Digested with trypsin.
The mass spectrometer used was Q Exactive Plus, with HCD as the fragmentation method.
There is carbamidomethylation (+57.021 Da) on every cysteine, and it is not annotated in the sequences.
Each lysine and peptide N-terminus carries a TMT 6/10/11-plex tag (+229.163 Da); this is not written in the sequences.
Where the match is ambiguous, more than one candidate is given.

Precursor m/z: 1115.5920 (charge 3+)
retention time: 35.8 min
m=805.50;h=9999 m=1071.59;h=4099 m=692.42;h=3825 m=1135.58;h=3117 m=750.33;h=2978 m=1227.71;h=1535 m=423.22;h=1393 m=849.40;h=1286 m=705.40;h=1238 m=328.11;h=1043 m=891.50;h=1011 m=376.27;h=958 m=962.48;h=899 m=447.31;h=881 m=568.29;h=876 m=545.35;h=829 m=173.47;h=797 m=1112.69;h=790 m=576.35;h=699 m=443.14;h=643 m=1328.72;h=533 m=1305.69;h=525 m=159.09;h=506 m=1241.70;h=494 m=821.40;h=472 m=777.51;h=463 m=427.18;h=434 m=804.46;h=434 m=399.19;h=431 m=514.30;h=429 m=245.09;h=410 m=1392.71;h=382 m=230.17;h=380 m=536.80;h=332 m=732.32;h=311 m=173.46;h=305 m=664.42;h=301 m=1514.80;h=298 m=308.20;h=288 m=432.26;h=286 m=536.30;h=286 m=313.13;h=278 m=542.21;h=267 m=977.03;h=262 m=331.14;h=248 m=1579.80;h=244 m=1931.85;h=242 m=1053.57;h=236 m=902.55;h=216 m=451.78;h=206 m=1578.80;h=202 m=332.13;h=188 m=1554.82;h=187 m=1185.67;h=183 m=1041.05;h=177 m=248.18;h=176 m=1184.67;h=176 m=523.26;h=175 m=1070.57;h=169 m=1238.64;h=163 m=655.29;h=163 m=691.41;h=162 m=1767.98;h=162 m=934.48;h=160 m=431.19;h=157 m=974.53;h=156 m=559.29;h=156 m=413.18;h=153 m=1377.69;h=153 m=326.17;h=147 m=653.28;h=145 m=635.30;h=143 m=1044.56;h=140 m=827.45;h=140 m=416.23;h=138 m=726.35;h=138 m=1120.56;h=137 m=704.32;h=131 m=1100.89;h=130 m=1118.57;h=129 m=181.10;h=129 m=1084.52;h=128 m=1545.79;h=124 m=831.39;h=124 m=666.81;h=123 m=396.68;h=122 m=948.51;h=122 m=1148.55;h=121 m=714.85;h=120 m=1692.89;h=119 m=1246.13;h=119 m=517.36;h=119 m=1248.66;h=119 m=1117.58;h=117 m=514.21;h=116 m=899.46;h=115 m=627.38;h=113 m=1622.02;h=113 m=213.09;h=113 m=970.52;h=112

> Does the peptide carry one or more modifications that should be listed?
Yes, the peptide bears oxidation on M20.

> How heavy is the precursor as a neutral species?
3343.754 Da, from (m/z − 1.00728) × 3.

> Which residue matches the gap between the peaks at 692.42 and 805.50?
Spacing 113.08 -> leucine or isoleucine (L/I), residue mass 113.08.

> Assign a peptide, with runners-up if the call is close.
TTLFIPPIDPDDVIWSGLPM[Oxidation]SVEEAK (99%)

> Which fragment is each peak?
376.27 y1, 447.31 y2, 576.35 y3, 705.40 y4, 804.46 y5, 891.50 y6, 1135.58 y8, 568.29 y8++, 1248.66 y9, 1305.69 y10, 1392.71 y11, 1578.80 y12, 432.26 b2, 545.35 b3, 692.42 b4, 805.50 b5, 902.55 b6, 1112.69 b8, 1227.71 b9, 1554.82 b12, 974.53 y7-CH4SO, 1071.59 y8-CH4SO, 1117.58 y8-H2O, 536.30 y8-CH4SO++, 559.29 y8-H2O++, 1184.67 y9-CH4SO, 1241.70 y10-CH4SO, 1328.72 y11-CH4SO, 1514.80 y12-CH4SO, 517.36 a3, 664.42 a4, 777.51 a5, 213.09 int(DP), 245.09 int(PM[Oxidation]), 308.20 int(IPP), 313.13 int(WSG-H2O), 326.17 int(PID), 328.11 int(DPD), 331.14 int(WSG), 332.13 int(PM[Oxidation]S), 423.22 int(PPID), 427.18 int(PDDV), 431.19 int(PM[Oxidation]SV), 443.14 int(DPDD), 635.30 int(PPIDPD), 653.28 int(PIDPDD), 726.35 int(PDDVIW), 159.09 imm W, 230.17 tag ion, 536.80 y8-CH4SO++ 13C, 1118.57 y8-H2O 13C, 1185.67 y9-CH4SO 13C, 1579.80 y12 13C

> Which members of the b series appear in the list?
b2, b3, b4, b5, b6, b8, b9 and b12.

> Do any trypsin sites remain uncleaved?
The peptide contains none.

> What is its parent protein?
Xaa-Pro aminopeptidase (CTHT_0021370, G0S3I4, Chaetomium thermophilum), residues 84 to 109.

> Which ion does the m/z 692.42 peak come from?
m/z 692.42 represents b4, namely the first 4 residues (TTLF), charge 1+.